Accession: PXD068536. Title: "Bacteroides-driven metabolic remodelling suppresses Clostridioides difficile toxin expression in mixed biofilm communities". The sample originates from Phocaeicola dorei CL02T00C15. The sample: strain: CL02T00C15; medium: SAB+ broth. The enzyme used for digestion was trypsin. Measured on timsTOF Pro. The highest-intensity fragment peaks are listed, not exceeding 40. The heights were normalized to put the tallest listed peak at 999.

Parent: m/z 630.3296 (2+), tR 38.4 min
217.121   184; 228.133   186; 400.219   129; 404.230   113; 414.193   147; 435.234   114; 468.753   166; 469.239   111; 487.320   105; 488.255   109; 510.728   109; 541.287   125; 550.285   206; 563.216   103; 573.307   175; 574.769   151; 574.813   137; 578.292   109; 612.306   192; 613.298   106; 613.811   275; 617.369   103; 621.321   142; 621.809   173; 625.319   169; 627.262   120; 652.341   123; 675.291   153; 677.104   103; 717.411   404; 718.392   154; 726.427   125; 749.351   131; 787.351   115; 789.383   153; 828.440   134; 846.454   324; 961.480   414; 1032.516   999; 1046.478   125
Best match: NLADETEQLVK
Posterior probability: 99%
Elemental formula: C53H90N14O21; Calculated mass: 1258.6405 Da; Error: +3.3 ppm; Neutral mass: 1258.645 Da; Residues the ladder does not order: T6-E7, Q8-K11
Ion assignments: 228.13 [b_2], 414.19 [b_4], 487.32 [y_4], 573.31 [y_10 2+], 621.32 [prec-H2O 2+], 621.81 [prec-NH3 2+], 627.26 [b_6-NH3], 717.41 [y_6], 828.44 [y_7-H2O], 846.45 [y_7], 961.48 [y_8], 1032.52 [y_9]